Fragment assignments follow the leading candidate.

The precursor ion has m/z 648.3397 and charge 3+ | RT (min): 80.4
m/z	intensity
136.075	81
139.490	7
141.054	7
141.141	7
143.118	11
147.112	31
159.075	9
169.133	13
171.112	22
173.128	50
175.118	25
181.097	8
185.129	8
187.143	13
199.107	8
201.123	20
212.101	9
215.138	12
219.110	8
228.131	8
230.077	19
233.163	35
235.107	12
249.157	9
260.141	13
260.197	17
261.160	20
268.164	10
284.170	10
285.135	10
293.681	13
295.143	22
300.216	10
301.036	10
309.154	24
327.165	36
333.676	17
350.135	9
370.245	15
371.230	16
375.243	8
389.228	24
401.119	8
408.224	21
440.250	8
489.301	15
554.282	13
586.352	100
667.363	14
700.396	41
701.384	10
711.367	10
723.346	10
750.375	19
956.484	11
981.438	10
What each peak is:
586.352 → y5
136.075 → Imm-Y
700.396 → y6
327.165 → internal-PTQ
147.112 → y1
309.154 → internal-PTQ-H2O
408.224 → internal-FFL
260.197 → y2
371.230 → y3-NH3
370.245 → y3-H2O
489.301 → y4
667.363 → b5
260.141 → b2
293.681 → y5++
554.282 → b4
350.135 → internal-YAD
440.250 → internal-PTQL
Top candidate: MKFFLYADNLNPTQLK (99%)
Theoretical neutral mass: 1942.0023 Da
Precursor mass error: -2.6 ppm
Intensity explained: 46%
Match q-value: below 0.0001
From protein: Gamma-glutamylcyclotransferase (NITMOv2_1740, A0A0K2GB37)
Measured neutral mass: 1941.997 Da
Order taken from the database: M1-K2, Y6-L10, T13-Q14

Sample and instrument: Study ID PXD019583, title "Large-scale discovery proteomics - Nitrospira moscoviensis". The sample is from Nitrospira moscoviensis. The sample: run type: fraction series; strain: M-1; genome: NZ_CP011801.1; material: cells; medium: NOB mineral salts medium with nitrite; setting: membrane bioreactor, steady state; extract: soluble protein fraction, high pH reversed-phase fractionated; fraction: high pH fraction 8. Proteins were subjected to digestion with trypsin. The measurements were made on Q Exactive.